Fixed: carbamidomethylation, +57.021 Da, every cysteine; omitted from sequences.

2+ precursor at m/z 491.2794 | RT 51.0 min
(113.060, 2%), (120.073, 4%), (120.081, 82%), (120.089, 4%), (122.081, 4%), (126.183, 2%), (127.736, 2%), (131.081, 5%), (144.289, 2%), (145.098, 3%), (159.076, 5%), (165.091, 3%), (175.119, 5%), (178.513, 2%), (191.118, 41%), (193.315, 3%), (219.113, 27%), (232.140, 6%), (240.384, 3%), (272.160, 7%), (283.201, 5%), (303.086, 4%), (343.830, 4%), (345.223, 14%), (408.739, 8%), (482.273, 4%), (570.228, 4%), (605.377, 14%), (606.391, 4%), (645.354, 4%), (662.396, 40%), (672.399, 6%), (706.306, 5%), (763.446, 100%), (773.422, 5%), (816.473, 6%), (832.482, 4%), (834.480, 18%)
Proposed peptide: FATGLFLGR (99%)
PTMs: none
Error: -0.1 ppm
Share of listed intensity explained: 83%
Cleavages seen: 7 of 8
Source protein: Catechol O-methyltransferase domain-containing protein 1 (COMTD1, Q86VU5)
Location: 25-33
Taxon: Homo sapiens
Stretches of unproven order: L5-F6
Explained peaks:
| m/z | ion |
|---|---|
| 763.45 | y7 |
| 120.08 | imm(F) |
| 191.12 | a2 |
| 662.40 | y6 |
| 219.11 | b2 |
| 834.48 | y8 |
| 345.22 | y3 |
| 605.38 | y5 |
| 408.74 | y8-H2O++ |
| 272.16 | internal-TGL |
| 816.47 | y8-H2O |
| 232.14 | y2 |
| 175.12 | y1 |
| 131.08 | internal-TG-CO |
| 159.08 | internal-TG |
| 482.27 | p-H2O++ |

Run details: Organism of origin: Homo sapiens. Fragment ions were generated by HCD.